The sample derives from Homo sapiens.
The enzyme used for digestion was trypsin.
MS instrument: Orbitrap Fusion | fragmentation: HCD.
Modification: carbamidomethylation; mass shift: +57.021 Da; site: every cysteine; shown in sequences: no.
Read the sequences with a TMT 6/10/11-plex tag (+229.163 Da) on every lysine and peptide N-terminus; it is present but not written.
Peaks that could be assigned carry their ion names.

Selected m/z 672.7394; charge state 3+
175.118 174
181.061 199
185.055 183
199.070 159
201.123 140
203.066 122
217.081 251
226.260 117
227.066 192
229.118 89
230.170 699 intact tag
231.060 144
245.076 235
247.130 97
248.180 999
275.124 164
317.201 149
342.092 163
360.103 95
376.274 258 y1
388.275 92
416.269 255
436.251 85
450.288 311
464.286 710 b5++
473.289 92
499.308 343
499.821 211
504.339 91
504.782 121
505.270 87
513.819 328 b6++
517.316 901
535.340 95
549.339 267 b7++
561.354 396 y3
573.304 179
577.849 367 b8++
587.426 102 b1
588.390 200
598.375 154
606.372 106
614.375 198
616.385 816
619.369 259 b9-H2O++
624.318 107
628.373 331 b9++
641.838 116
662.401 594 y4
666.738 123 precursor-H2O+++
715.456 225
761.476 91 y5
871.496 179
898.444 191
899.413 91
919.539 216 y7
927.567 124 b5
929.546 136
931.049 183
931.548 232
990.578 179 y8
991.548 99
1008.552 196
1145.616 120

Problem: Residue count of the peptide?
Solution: Number of residues: 14.

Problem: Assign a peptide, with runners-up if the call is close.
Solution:
1. KGPGEVAGTVTGQK, high

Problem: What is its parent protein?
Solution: N(6)-adenosine-methyltransferase catalytic subunit METTL3 (METTL3, Q86U44), residues 164 to 177.

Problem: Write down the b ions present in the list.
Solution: b1, b5, b6, b7, b8 and b9.